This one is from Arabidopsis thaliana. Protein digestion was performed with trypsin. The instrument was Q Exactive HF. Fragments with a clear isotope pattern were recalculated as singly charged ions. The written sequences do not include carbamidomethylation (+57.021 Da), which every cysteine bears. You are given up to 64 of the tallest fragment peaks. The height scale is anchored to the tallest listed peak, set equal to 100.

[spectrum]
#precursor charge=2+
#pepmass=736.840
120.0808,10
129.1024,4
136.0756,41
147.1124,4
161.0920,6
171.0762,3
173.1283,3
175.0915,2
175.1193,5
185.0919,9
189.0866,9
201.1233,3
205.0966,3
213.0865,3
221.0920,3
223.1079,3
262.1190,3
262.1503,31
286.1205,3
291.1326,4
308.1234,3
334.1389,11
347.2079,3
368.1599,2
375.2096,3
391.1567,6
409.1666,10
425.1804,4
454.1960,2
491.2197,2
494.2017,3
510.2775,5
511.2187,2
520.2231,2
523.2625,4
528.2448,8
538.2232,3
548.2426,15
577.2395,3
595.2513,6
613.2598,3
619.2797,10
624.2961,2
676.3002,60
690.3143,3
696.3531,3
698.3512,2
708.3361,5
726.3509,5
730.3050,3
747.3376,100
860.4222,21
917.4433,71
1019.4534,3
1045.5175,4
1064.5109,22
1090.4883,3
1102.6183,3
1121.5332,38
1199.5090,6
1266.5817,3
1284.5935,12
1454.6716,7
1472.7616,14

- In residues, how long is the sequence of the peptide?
  It contains 15 residues.

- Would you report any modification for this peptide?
  No reportable modification.

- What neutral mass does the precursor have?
  Taking the proton mass 1.00728 off the m/z and then multiplying by 2 gives 1471.665 Da.

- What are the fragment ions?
  747.34: y8 | 917.44: y10 | 676.30: y7 | 136.08: Y immonium | 1121.53: y12 | 262.15: y2 | 1064.51: y11 | 860.42: y9 | 548.24: y5 | 1284.59: y13 | 334.14: b3-H2O | 619.28: y6 | 120.08: F immonium | 409.17: b4 | 189.09: b2 | 161.09: a2 | 595.25: b6-H2O | 391.16: b4-H2O | 175.12: y1 | 708.34: b7-H2O | 726.35: b7 | 425.18: YGFG internal | 221.09: YG internal | 262.12: GFG internal | 308.12: SYG internal | 613.26: b6 | 1266.58: y13-H2O | 171.08: b2-H2O | 730.31: y8-NH3 | 205.10: GF internal | 491.22: y4 | 368.16: YGF internal | 698.35: a7

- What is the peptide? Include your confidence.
  TSYGFGIAGAGNDSR [almost certain, 99%]

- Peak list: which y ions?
  y1, y2, y4, y5, y6, y7, y8, y9, y10, y11, y12 and y13.

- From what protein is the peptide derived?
  Dentin sialophosphoprotein-like protein (F13G24.180, Q9SD86), residues 620 to 634; it is shared, with other genes numbering 4.

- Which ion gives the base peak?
  m/z 747.3376 represents y8, namely the last 8 residues (AGAGNDSR), charge 1+.

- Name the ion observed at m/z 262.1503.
  The peak at m/z 262.1503 is y2: the last 2 residues (SR), charge 1+.